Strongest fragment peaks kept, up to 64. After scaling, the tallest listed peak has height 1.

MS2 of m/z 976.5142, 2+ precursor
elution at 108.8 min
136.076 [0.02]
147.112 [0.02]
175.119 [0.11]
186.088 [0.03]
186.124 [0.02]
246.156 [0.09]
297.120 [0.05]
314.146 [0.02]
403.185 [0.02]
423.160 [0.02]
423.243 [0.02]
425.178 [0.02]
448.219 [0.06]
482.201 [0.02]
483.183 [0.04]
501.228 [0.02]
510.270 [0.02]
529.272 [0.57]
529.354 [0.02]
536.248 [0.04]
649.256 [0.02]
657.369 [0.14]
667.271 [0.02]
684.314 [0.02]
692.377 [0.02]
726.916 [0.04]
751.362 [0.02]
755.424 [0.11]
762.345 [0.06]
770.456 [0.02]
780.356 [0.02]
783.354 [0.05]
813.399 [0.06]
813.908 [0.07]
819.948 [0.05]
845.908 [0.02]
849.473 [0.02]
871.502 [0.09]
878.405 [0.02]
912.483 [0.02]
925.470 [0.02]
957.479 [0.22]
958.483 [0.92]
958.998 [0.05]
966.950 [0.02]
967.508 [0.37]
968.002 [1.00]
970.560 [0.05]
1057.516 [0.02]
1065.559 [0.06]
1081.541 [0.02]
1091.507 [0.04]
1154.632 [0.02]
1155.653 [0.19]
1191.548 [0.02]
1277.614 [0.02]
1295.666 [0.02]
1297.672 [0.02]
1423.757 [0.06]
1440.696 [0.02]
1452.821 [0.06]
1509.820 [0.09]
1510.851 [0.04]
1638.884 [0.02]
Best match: QGQEGPSLGQVTLKPGEAR
Estimated confidence: confident
Not ruled out: nothing close
PTMs: none
Molecular formula: C82H138N26O29
Precursor mass error: +0.8 ppm
Intensity explained: 61%
Precursor neutral mass: 1951.014 Da
Fragment ions: y_1+ 175.119 | y_2+ 246.156 | y_5+ 529.272 | y_6+ 657.369 | y_7+ 770.456 | y_8+ 871.502 | y_9+ 970.560 | y_11+ 1155.653 | y_14+ 1452.821 | y_14++ 726.916 | y_15+ 1509.820 | y_15++ 755.424 | y_16+ 1638.884 | y_16++ 819.948 | y_18++ 912.483 | b_2+ 186.088 | b_3+ 314.146 | b_11+ 1081.541 | b_13+ 1295.666 | b_14+ 1423.757 | b_3-NH3+ 297.120 | b_4-H2O+ 425.178 | b_5-H2O+ 482.201 | b_5-NH3+ 483.183 | b_7-NH3+ 667.271 | b_8-NH3+ 780.356 | p-H2O++ 967.508 | p-NH3++ 968.002

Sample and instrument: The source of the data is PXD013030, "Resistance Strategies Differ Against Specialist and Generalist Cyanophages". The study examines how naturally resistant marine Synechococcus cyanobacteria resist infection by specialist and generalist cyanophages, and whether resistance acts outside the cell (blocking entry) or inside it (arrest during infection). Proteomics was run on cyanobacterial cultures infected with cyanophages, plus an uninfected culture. Digest: trypsin. Measured on Q Exactive (HCD).